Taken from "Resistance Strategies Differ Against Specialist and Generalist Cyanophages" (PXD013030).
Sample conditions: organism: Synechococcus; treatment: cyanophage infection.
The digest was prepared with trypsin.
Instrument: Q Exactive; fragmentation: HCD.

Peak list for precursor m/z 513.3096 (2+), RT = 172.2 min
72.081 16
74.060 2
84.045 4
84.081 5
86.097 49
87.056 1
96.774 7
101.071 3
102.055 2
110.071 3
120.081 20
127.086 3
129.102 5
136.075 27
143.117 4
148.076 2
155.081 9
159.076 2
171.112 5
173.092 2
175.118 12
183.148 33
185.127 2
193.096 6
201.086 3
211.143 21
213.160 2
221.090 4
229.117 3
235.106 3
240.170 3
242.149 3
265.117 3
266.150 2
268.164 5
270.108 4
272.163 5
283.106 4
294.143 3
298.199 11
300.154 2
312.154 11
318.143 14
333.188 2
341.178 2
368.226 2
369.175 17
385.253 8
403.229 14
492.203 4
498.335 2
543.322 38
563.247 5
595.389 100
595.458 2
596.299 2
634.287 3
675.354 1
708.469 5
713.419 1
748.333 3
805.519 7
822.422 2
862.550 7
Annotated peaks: y1 +R at 175.118, y3 +PL at 385.253, y4 +L at 498.335, y5 +P at 595.389, y5^2 at 298.199, y6 +L at 708.469, y7 +P at 805.519, y8 +G at 862.550, b2 +YG at 221.090, b3 +P at 318.143, y3-17 at 368.226, a2 at 193.096, internal-GP-28 at 127.086, internal-GP at 155.081, internal-PL-28 at 183.148, internal-PL at 211.143, internal-GPL at 268.164, immonium L/I at 86.097, immonium Y at 136.075
Candidates:
* YGPLPLPLR (0.99)
Formula: C50H80N12O11 | Matched intensity: 59% | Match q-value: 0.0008 | Observed mass: 1024.605 Da | Order taken from the database: P7-L8